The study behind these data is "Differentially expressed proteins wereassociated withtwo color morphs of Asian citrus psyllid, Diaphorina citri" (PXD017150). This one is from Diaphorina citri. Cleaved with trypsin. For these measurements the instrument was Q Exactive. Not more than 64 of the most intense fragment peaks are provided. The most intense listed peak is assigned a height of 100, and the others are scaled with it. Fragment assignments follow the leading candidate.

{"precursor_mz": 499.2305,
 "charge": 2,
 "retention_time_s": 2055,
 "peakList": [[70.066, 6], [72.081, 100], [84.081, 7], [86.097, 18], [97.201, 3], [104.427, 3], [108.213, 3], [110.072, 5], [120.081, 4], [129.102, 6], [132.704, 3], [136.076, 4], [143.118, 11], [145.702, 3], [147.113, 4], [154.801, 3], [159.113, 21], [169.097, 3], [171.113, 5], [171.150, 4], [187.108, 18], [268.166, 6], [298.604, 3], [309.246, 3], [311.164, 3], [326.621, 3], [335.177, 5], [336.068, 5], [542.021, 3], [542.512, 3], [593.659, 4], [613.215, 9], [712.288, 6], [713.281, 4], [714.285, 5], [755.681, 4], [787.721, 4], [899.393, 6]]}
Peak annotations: 147.11 = y1 +K | 335.18 = y3 +GM | 613.22 = y5 +C[+45.9877]E | 712.29 = y6 +V | 187.11 = b2 +VS | 129.10 = y1-H2O | 169.10 = b2-H2O | 268.17 = b3-H2O | 159.11 = a2 | 336.07 = internal C[+45.9877]EG | 72.08 = immonium V | 84.08 = immonium K-NH3
Candidate sequences:
- VSVVC[+45.9877]EGMK [0.99]
Modifications: methylthio (MMTS) blocking on C5
Mass error: +2.2 ppm
Cleavages seen: 5 of 8
Taxon: Diaphorina citri
Neutral mass: 996.446 Da
Order not fixed by the main ion series: V1-S2, C5-E6, G7-M8